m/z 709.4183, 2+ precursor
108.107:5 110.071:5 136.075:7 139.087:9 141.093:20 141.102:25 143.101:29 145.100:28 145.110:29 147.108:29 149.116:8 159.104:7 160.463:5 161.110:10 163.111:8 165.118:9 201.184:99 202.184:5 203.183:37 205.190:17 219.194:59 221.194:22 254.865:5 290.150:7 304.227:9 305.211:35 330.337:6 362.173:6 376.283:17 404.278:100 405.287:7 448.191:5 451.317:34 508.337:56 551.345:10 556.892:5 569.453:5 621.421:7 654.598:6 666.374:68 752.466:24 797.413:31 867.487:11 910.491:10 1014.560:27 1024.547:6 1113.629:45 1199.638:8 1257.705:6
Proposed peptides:
- [+304.2054]-VFDMIGK[+304.2054] (prob. 0.99)
Modified residues: an iTRAQ 8-plex tag on the N-terminus and an iTRAQ 8-plex tag on K7
Molecular formula: C51[13C]14H108N14[15N]2O16S
Calculated monoisotopic mass: 1416.8260 Da
Precursor mass error: -2.8 ppm
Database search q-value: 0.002
Residues the ladder does not order: none
Annotation: 451.317 is y1 | 508.337 is y2 | 621.421 is y3 | 752.466 is y4 | 867.487 is y5 | 1014.560 is y6 | 404.278 is b1 | 551.345 is b2 | 666.374 is b3 | 797.413 is b4 | 910.491 is b5 | 376.283 is a1 | 305.211 is tag ion

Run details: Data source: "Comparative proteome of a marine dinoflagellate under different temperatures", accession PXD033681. Organism(s): Prorocentrum donghaiense. Sample details: material: cells; medium: K medium in filtered seawater (30 psu); itraq mix: 19, 22, 25 and 28 °C, two biological replicates each. Protein cleavage by trypsin. Instrument and fragmentation method: Q Exactive, HCD.